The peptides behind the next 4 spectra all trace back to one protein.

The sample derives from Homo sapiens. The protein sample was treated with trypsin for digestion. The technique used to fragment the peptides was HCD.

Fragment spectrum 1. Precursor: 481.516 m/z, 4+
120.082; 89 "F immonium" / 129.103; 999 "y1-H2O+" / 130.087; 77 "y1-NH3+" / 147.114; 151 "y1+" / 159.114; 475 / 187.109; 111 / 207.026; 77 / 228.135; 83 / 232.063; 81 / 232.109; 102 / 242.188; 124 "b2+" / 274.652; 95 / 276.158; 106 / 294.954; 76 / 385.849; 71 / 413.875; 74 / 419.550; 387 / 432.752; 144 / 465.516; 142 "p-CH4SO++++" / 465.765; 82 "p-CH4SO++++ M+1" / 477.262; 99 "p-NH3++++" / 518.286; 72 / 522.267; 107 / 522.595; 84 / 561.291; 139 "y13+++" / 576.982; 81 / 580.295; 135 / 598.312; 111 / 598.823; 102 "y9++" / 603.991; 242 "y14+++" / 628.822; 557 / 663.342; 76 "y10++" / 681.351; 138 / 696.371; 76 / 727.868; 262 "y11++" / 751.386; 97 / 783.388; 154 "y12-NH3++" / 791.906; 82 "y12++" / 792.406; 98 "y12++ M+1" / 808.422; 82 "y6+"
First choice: LKVQEEM(+15.99)LKEEFQKK (confidence 0.99)

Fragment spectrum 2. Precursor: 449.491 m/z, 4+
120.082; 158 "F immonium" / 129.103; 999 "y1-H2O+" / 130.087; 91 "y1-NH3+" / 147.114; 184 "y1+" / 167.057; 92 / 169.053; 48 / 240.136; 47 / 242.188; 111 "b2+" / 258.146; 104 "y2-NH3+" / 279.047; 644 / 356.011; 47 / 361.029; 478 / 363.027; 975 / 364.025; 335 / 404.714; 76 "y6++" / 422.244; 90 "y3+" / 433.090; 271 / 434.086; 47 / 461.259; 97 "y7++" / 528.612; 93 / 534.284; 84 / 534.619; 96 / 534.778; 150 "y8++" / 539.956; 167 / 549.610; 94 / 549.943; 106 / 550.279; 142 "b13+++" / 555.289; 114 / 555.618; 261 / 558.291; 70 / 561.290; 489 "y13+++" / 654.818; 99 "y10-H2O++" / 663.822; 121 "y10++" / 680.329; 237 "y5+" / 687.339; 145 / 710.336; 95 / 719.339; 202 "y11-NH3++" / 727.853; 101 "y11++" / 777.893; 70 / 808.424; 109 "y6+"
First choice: LKVQEEM(+15.99)LKEEFQK (confidence 0.99)

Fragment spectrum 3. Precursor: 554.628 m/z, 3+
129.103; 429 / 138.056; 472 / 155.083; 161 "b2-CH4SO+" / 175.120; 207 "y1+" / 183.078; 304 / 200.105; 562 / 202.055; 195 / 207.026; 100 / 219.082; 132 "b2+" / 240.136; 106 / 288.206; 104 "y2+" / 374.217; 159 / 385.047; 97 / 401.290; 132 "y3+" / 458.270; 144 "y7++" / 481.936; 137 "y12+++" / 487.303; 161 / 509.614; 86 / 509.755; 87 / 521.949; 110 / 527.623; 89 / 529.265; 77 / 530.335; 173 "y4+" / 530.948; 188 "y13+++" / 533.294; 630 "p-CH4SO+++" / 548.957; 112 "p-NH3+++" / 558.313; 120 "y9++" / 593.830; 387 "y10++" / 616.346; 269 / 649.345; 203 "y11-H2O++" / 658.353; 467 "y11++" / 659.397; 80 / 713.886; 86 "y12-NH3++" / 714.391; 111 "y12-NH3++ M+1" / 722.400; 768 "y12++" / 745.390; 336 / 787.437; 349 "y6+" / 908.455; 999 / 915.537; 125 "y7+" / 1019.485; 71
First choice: AM(+15.99)KEAAEKEQELLR (confidence 0.99)

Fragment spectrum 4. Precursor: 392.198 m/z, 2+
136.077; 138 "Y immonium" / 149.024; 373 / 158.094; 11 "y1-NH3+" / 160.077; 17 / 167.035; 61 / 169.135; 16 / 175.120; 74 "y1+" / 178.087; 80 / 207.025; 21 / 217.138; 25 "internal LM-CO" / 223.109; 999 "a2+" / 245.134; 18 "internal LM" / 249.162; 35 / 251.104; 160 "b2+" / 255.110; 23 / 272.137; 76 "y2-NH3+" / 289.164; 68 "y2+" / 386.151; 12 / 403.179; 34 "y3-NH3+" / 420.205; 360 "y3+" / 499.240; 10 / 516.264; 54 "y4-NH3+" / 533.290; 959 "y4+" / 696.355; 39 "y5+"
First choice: SYLMNR (confidence 0.99)

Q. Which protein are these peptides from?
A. Guanylate-binding protein 4 (GBP4, Q96PP9).

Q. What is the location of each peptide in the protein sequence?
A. SYLMNR (67-72), AMKEAAEKEQELLR (508-521), LKVQEEMLKEEFQK (568-581), LKVQEEMLKEEFQKK (568-582).

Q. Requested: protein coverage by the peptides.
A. Of the 640 residues in the protein, the peptides cover 35, or 5%.